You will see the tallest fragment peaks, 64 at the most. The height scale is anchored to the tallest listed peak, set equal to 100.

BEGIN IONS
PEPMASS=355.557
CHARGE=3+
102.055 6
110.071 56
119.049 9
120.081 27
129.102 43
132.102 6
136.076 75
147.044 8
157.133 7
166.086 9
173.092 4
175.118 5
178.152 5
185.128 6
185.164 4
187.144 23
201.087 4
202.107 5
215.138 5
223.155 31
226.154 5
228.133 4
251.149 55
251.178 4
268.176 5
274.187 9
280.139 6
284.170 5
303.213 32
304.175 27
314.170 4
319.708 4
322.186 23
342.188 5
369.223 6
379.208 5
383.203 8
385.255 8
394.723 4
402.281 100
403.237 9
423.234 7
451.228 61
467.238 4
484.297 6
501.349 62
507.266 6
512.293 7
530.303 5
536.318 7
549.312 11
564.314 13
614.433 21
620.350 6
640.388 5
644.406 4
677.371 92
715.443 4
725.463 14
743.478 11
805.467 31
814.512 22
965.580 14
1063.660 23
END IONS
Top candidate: HLAELVKRV
Confidence in the match: 99%
Modifications: none
Share of listed intensity explained: 51%
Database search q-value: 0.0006
Neutral mass: 1063.649 Da
Peaks accounted for: {"102.055": "imm E", "110.071": "imm H", "157.133": "internal LA-28", "173.092": "internal AE-28", "185.128": "internal LA", "201.087": "internal AE", "223.155": "a2", "251.149": "b2", "251.178": "y4^2", "274.187": "y2", "304.175": "b3-18", "314.170": "internal LAE", "322.186": "b3", "385.255": "y3-17", "402.281": "y3", "423.234": "a4", "451.228": "b4", "501.349": "y4", "536.318": "a5", "564.314": "b5", "614.433": "y5", "725.463": "y6-18", "743.478": "y6", "814.512": "y7"}

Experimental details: Conditions of this sample: organism: Homo sapiens infected with Mycobacterium bovis BCG; strain: THP-1; material: macrophage-like cells (PMA-differentiated); treatment: infection with BCG-GFP; extract: HLA class I-bound peptides (W6/32 immunoprecipitation); fraction: pooled even HPLC fractions. The analysis was done without digesting the sample with a protease. Which instrument? Orbitrap Fusion Lumos.